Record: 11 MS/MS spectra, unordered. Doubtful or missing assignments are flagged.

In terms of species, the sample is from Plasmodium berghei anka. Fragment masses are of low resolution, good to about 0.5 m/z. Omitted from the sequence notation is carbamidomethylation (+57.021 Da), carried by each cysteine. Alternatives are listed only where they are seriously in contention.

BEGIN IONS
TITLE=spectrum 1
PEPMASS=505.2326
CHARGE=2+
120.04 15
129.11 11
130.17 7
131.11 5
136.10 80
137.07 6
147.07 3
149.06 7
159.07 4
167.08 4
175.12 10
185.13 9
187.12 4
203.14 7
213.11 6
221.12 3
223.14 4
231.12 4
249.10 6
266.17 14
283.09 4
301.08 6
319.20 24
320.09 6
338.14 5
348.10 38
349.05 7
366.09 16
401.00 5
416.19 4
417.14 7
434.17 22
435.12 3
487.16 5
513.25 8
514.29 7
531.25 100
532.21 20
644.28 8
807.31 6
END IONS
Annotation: 175.12 y1+ +R, 319.20 y3+ +GS, 434.17 y4+ +N[Deamidated], 531.25 y5+ +P, 266.17 y5++, 644.28 y6+ +L, 203.14 b2+ +DS, 366.09 b3+ +Y, 301.08 y3-H2O+, 416.19 y4-H2O+, 417.14 y4-NH3+, 513.25 y5-H2O+, 185.13 b2-H2O+, 348.10 b3-H2O+, 338.14 a3+, 136.10 imm Y, 435.12 y4+ isotope, 532.21 y5+ isotope
First choice: DSYLPN[Deamidated]GSR
Probability: 99%
Theoretical neutral mass: 1008.4512 Da
Mass error: -0.6 ppm
Bonds covered: 6 of 8
Residues whose order the peaks leave open: D1-S2, G7-S8

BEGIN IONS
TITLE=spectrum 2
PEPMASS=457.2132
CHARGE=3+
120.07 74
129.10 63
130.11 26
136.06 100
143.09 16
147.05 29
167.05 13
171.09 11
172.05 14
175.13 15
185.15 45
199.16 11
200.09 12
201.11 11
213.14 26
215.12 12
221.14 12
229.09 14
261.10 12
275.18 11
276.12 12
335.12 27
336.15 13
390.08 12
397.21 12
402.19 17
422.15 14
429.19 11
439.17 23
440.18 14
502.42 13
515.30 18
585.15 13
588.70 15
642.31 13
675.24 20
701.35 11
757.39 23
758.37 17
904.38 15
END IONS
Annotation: 147.05 y1+ +K, 275.18 y2+ +K, 422.15 y3+ +F, 585.15 y4+ +Y, 642.31 y5+ +G, 757.39 y6+ +N[Deamidated], 904.38 y7+ +F, 221.14 b2+ +YG, 335.12 b3+ +N, 129.10 y1-H2O+, 120.07 imm F, 136.06 imm Y
First choice: YGNMFN[Deamidated]GYFKK
Probability: 99%
Theoretical neutral mass: 1368.6173 Da
Mass error: +0.4 ppm
Bonds covered: 9 of 10
Residues whose order the peaks leave open: Y1-G2

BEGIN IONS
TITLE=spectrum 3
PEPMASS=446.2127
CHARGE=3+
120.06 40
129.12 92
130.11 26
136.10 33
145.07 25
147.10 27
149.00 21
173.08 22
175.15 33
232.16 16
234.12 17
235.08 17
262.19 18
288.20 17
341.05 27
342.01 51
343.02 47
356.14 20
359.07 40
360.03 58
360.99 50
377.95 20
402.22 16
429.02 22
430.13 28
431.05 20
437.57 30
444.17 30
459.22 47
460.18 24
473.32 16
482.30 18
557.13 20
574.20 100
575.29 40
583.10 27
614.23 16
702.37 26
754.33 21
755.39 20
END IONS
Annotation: 175.15 y1+ +R, 288.20 y2+ +I, 402.22 y3+ +N, 459.22 y4+ +G, 574.20 y5+ +N[Deamidated], 702.37 y6+ +K, 235.08 y6+++, 482.30 y8++ +NF, 360.03 y9+++ +N, 583.10 y10++ +S, 173.08 b2+ +N[Deamidated]G, 356.14 b4-H2O+, 145.07 a2+, 232.16 a3+, 120.06 imm F, 575.29 y5+ isotope
First choice: N[Deamidated]GSNNFKN[Deamidated]GNIR
Probability: 95%
Theoretical neutral mass: 1335.6167 Da
Mass error: -0.4 ppm
Bonds covered: 9 of 11
Residues whose order the peaks leave open: N1-G2, N5-F6

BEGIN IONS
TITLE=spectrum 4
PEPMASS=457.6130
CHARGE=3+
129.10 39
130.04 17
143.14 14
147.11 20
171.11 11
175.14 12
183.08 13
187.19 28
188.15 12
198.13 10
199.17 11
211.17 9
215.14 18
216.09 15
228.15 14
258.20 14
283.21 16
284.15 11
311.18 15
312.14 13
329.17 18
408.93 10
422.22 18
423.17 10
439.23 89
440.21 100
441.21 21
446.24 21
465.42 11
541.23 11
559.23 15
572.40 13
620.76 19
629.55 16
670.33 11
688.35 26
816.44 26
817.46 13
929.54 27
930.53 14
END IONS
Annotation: 147.11 y1+ +K, 446.24 y4+ +N[Deamidated]AL, 559.23 y5+ +L, 816.44 y7+ +EK, 408.93 y7++, 929.54 y8+ +I, 465.42 y8++, 572.40 y10++ +TI, 629.55 y11++ +N, 228.15 b2+ +IN, 329.17 b3+ +T, 129.10 y1-H2O+, 311.18 b3-H2O+, 817.46 y7+ isotope, 930.53 y8+ isotope
First choice: INTIIEKLN[Deamidated]ALK
Probability: 99%
Theoretical neutral mass: 1369.8181 Da
Mass error: -0.7 ppm
Bonds covered: 8 of 11
Residues whose order the peaks leave open: E6-K7, N9-L11

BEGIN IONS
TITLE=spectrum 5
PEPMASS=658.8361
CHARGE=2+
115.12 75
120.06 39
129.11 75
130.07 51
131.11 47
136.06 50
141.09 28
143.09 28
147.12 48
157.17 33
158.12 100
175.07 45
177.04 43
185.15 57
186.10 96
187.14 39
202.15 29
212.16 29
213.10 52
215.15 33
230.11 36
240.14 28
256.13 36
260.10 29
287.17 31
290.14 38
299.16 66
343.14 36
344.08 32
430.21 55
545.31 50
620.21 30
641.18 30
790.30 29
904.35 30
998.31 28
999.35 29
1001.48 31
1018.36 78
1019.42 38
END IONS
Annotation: 147.12 y1+ +K, 260.10 y2+ +I, 430.21 y4+ +GI, 545.31 y5+ +N[Deamidated], 790.30 y7+ +MN, 904.35 y8+ +N, 1018.36 y9+ +N, 186.10 b2+ +NA, 299.16 b3+ +I, 129.11 y1-H2O+, 641.18 b6-NH3+, 158.12 a2+, 1019.42 y9+ isotope
First choice: NAINNMNN[Deamidated]GIIK
Probability: 98%
Theoretical neutral mass: 1315.6554 Da
Mass error: +1.7 ppm
Bonds covered: 8 of 11
Residues whose order the peaks leave open: N1-A2, M6-N7, G9-I10

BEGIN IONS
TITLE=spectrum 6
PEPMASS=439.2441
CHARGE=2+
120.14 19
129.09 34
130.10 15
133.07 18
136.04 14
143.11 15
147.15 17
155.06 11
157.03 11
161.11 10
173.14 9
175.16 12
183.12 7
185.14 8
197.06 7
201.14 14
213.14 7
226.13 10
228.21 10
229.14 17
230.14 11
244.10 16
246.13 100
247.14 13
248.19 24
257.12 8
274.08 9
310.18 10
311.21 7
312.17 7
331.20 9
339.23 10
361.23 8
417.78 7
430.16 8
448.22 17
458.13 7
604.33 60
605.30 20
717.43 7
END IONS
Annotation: 147.15 y1+ +K, 248.19 y2+ +T, 361.23 y3+ +I, 448.22 y4+ +S, 604.33 y6+ +GV, 717.43 y7+ +I, 274.08 b2+ +CI, 331.20 b3+ +G, 129.09 y1-H2O+, 133.07 a1+, 246.13 a2+, 605.30 y6+ isotope
First choice: CIGVSITK
Probability: 99%
Theoretical neutral mass: 876.4739 Da
Mass error: -0.3 ppm
Bonds covered: 7 of 7
Residues whose order the peaks leave open: none

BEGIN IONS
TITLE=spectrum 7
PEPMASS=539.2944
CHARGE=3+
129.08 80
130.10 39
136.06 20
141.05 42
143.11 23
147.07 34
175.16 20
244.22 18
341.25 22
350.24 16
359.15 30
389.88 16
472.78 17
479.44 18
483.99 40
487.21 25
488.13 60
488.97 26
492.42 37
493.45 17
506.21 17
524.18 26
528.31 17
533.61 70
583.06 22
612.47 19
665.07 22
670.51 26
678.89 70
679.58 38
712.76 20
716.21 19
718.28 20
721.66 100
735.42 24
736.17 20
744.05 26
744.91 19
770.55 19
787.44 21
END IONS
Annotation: 147.07 y1+ +K, 359.15 y6++, 483.99 y8++ +HL, 744.05 y12++, 487.21 b4+, 787.44 b6+ +YH, 678.89 b11++, 129.08 y1-H2O+, 533.61 precursor-H2O+++, 136.06 imm Y
First choice: EDLQ[Deamidated]YHLITNKIK
Probability: 85%
Alternatives: EDLQYHLITN[Deamidated]KIK, 5%
Theoretical neutral mass: 1614.8617 Da
Mass error: -0.2 ppm
Bonds covered: 7 of 12
Residues whose order the peaks leave open: D2-Q4, I8-K11

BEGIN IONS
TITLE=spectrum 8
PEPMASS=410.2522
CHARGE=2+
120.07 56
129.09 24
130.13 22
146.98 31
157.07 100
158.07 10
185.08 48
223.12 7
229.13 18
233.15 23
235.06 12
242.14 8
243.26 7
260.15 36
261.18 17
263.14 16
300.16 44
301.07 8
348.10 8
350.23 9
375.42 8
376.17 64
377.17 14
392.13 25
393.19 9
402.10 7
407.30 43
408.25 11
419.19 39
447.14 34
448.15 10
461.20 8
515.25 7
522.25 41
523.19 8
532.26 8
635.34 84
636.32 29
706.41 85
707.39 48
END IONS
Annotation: 146.98 y1+ +K, 260.15 y2+ +L, 407.30 y3+ +F, 522.25 y4+ +N[Deamidated], 635.34 y5+ +L, 706.41 y6+ +A, 185.08 b2+ +LA, 129.09 y1-H2O+, 242.14 y2-H2O+, 157.07 a2+, 532.26 a5+, 120.07 imm F, 408.25 y3+ isotope, 523.19 y4+ isotope, 636.32 y5+ isotope, 707.39 y6+ isotope
First choice: LALN[Deamidated]FLK
Probability: 99%
Theoretical neutral mass: 818.4902 Da
Mass error: -0.4 ppm
Bonds covered: 6 of 6
Residues whose order the peaks leave open: none

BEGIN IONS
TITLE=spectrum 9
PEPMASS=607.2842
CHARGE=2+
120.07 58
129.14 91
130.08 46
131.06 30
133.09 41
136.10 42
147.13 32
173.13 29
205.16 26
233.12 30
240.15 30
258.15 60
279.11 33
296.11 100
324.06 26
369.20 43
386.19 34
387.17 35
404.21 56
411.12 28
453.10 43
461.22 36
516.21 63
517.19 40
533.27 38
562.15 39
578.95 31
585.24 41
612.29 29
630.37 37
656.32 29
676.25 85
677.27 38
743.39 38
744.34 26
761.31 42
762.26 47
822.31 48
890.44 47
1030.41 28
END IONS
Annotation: 147.13 y1+ +K, 404.21 y3+ +EQ, 630.37 y5+ +LL, 761.31 y6+ +M, 890.44 y7+ +E, 324.06 b2+ +CY, 453.10 b3+ +E, 612.29 y5-H2O+, 133.09 a1+, 296.11 a2+, 136.10 imm Y
First choice: CYEMLLEQK
Probability: 99%
Theoretical neutral mass: 1212.5519 Da
Mass error: +1.6 ppm
Bonds covered: 5 of 8
Residues whose order the peaks leave open: C1-Y2, E7-Q8

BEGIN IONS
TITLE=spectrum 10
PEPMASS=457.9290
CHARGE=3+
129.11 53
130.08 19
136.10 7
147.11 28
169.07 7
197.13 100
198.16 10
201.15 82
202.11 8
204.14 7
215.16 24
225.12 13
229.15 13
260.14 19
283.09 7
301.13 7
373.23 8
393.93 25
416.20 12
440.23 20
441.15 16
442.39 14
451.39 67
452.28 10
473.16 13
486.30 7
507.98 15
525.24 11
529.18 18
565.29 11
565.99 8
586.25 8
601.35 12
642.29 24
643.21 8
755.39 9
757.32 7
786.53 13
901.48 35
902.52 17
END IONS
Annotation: 147.11 y1+ +K, 260.14 y2+ +L, 373.23 y3+ +I, 486.30 y4+ +I, 601.35 y5+ +D, 786.53 y7+ +GK, 393.93 y7++, 901.48 y8+ +N[Deamidated], 451.39 y8++, 507.98 y9++ +I, 565.29 y10++ +D, 586.25 b5+, 129.11 y1-H2O+, 225.12 b2-H2O+, 215.16 a2+, 902.52 y8+ isotope
First choice: EIDIN[Deamidated]GKDIILK
Probability: 99%
Theoretical neutral mass: 1370.7657 Da
Mass error: -0.4 ppm
Bonds covered: 9 of 11
Residues whose order the peaks leave open: E1-I2, G6-K7

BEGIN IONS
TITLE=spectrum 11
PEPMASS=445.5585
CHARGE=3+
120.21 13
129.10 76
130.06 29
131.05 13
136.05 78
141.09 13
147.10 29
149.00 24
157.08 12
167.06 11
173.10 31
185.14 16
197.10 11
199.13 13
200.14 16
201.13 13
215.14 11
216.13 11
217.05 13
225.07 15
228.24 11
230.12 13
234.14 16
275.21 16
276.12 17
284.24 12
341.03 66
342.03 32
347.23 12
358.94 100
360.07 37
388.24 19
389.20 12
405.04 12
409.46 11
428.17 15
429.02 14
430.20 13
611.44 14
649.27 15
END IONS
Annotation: none made
First choice: no confident match